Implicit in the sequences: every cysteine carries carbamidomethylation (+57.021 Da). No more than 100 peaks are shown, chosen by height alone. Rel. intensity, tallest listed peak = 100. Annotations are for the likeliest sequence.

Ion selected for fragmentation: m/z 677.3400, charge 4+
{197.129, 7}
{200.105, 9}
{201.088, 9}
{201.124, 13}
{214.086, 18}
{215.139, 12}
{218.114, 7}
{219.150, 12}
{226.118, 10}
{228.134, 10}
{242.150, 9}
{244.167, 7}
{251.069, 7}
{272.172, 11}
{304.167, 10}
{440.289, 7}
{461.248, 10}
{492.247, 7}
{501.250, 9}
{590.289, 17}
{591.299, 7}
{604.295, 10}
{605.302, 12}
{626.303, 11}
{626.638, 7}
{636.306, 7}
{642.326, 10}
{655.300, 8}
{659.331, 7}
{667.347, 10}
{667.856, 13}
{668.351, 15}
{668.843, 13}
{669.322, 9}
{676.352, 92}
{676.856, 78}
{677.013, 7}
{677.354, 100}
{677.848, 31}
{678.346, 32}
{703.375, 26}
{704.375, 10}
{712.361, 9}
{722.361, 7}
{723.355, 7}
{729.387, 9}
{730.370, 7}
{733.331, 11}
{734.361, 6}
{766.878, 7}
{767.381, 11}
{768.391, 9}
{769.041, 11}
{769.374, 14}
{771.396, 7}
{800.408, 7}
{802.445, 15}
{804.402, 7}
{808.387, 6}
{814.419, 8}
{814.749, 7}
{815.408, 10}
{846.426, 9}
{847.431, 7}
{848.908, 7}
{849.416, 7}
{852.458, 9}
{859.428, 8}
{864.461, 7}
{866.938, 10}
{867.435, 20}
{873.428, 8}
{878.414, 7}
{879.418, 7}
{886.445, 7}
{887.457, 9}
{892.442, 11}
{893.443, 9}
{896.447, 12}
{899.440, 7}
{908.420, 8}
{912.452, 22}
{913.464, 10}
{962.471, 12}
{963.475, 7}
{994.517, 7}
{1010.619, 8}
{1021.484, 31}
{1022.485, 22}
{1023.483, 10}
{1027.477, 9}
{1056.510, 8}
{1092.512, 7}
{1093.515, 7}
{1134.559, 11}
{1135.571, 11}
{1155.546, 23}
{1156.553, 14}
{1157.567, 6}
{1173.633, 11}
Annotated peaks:
m/z 461.25: y_4
m/z 590.29: y_5
m/z 703.38: y_6
m/z 802.45: y_7
m/z 962.47: y_8
m/z 304.17: b_3
m/z 912.45: b_9
m/z 712.36: b_13++
m/z 804.40: b_15++
m/z 704.38: y_6 M+1
m/z 963.48: y_8 M+1
Candidate sequences: {"FGVVHGSVEVHFQPSHCVIETGQR": "90%"}
Molecular formula: C119H180N36O35S | Calculated mass: 2705.3133 Da | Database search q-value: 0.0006 | Precursor neutral mass: 2705.331 Da

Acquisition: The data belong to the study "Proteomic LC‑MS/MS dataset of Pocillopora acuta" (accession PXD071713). Organism of origin: Pocillopora acuta. Experimental condition: material: whole larvae (pool of 10); time: stage 4 settler. Proteins were digested with trypsin. Precursors were fragmented using HCD; instrument: Q Exactive HF.